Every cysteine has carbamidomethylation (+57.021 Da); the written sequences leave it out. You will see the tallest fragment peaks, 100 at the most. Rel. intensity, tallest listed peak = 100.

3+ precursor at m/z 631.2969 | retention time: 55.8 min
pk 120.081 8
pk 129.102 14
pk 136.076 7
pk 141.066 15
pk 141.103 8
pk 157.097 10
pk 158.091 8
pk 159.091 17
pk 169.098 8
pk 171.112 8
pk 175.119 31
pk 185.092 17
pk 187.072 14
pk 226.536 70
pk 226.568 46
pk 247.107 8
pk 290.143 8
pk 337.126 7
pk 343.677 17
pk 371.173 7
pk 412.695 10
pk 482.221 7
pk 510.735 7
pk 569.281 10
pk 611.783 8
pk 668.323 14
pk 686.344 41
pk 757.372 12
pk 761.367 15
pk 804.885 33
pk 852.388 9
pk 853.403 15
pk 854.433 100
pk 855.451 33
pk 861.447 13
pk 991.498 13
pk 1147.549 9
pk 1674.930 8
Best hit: ADPSWLCAHPAPGLEDR [99%]
Mods: only the fixed ones; Chemical formula: C82H122N24O26S; Theoretical neutral mass: 1890.8683 Da; Error: +0.3 ppm
Peak labels: y8 at 854.433, y6 at 686.344, y14^2 at 804.885, y1 at 175.119, y6^2 at 343.677, PS internal at 185.092, imm. W at 159.091, y15^2 at 853.403, y13^2 at 761.367, b2 at 187.072, y12^2 at 668.323, y9 at 991.498, y7 at 757.372, PS-28 internal at 157.097, y2 at 290.143, PA-28 internal at 141.103, y11^2 at 611.783, GL internal at 171.112, y1-17 at 158.091, PA internal at 169.098

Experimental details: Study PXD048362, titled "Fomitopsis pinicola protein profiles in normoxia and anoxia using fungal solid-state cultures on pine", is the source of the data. The sample is from Fomitopsis pinicola. Enzymatic digestion was performed using trypsin. The instrument in this experiment was Orbitrap Exploris 480.